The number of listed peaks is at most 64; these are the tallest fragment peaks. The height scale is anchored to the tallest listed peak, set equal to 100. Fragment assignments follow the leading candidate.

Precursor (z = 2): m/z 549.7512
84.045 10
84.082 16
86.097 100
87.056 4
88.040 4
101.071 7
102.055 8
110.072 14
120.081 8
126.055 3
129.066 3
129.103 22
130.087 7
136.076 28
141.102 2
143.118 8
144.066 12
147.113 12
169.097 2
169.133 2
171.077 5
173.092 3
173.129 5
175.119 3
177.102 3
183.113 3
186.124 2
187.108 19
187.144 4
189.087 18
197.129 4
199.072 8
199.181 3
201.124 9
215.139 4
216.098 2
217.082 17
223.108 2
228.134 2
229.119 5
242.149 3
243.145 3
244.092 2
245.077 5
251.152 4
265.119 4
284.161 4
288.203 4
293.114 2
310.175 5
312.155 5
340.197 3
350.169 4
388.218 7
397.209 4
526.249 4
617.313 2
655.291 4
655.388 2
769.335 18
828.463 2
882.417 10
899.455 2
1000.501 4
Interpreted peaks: 84.05: immonium E-H2O | 84.08: immonium K-NH3 | 86.10: immonium L/I | 87.06: immonium N | 88.04: a1 | 102.06: immonium E | 129.10: y1-H2O | 130.09: y1-NH3 | 136.08: immonium Y | 147.11: y1 | 187.14: int(TL-CO) | 189.09: a2 | 197.13: int(TL-H2O) | 199.07: b2-H2O | 215.14: int(TL) | 216.10: int(NE-CO) | 217.08: b2 | 228.13: int(LN) | 244.09: int(NE) | 310.18: y2 | 312.16: b3-H2O | 397.21: y3 | 526.25: y4 | 655.29: y5 | 769.34: y6 | 882.42: y7
Match: DTLNEESYK, 0.99
Chemical formula: C46H71N11O20
Error: +0.1 ppm
Intensity explained: 64%
Bond coverage: 7 of 8
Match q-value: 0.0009
Protein match: 14-3-3 protein beta/alpha (Ywhab, Q9CQV8)
Protein positions: 206-214
Species: Mus musculus
Precursor neutral mass: 1097.488 Da
Termini: one end was not made by the enzyme
Order not shown by the fragments: D1-T2

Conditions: Sampled organism(s): Mus musculus. Recorded for this sample: strain: NOD; material: pancreatic islets. Cleavage enzyme: trypsin. Mass spectrometer used: timsTOF. These are deconvoluted peaks, so an ion of higher charge, the precursor included, can appear at its 1+ m/z.